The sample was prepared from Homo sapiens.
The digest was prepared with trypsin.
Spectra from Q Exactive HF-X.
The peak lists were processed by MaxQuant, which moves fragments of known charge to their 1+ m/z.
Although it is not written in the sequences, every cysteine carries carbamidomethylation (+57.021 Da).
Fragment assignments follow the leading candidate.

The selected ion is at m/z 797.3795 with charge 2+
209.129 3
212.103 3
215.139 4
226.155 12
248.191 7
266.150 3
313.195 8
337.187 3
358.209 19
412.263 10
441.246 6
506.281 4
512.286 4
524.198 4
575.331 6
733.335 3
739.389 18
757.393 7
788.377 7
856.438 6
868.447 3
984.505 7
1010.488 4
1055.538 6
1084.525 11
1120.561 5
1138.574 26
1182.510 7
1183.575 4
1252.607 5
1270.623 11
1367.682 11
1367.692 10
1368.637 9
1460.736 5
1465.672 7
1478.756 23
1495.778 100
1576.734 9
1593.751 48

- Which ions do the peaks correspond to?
  358.209 -> y3 +PNK | 1182.510 -> y10 | 1465.672 -> y13 +PSV | 733.335 -> y13²⁺ | 226.155 -> b2 +KP | 412.263 -> b4 +SV | 856.438 -> b8 | 984.505 -> b9 +Q | 1055.538 -> b10 +A | 441.246 -> y4-H3PO4 | 512.286 -> y5-H3PO4 | 868.447 -> y8-H3PO4 | 1084.525 -> y10-H3PO4 | 1270.623 -> y12-H3PO4 | 1367.682 -> y13-H3PO4 | 209.129 -> b2-NH3 | 1138.574 -> b11-H3PO4 | 788.377 -> precursor-H2O²⁺ | 1593.751 -> precursor

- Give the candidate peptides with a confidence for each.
  KPSVSEEVQAT(+79.97)PNK - firm

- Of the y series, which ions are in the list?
  y3, y10 and y13.

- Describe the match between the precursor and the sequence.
  Theory gives m/z 797.3796; the error is then -0.2 ppm.

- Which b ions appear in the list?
  b2, b4, b8, b9 and b10.